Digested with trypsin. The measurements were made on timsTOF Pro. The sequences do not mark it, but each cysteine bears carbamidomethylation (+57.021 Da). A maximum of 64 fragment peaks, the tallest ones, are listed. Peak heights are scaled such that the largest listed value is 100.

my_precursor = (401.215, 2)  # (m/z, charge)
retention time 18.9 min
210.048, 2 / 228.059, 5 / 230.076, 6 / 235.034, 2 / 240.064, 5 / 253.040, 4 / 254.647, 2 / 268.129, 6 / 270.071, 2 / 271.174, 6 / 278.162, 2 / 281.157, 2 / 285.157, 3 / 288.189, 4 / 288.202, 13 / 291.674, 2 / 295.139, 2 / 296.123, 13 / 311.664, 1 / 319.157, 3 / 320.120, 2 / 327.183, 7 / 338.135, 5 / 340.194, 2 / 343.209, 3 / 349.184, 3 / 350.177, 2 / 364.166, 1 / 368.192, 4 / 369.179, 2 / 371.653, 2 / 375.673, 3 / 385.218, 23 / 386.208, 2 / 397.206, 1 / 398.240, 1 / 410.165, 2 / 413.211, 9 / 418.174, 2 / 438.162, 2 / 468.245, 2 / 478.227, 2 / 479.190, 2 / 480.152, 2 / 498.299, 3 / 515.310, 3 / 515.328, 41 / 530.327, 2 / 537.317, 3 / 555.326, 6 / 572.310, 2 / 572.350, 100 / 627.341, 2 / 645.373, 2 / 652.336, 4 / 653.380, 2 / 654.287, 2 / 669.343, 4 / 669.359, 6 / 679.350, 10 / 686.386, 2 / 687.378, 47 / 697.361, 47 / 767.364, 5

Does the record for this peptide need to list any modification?
None.

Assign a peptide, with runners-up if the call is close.
#1 NDGLNIR	95%

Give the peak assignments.
b2 230.076
b3-NH3 270.071
y2-NH3 271.174
y5-NH3++ 278.162
GLN internal 285.157
y2 288.202
y3-NH3 385.218
GLNI internal 398.240
y4-NH3 498.299
y4 515.328
y5-NH3 555.326
y5 572.350
y6 687.378